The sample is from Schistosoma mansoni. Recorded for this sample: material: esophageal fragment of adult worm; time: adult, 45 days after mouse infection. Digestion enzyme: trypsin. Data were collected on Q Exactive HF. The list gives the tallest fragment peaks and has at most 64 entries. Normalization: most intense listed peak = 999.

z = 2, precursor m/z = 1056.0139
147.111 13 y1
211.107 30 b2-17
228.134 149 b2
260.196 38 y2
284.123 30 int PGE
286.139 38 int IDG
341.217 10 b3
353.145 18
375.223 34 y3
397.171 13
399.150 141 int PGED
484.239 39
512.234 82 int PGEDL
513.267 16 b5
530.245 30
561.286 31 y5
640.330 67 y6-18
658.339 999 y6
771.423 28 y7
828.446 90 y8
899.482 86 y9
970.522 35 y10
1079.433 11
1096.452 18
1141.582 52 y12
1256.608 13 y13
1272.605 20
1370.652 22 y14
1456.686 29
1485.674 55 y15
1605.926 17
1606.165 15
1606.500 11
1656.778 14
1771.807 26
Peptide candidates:
1) VQIDGLDNDGNAAGIPGEDLK (99%)
Bonds covered: 16 of 20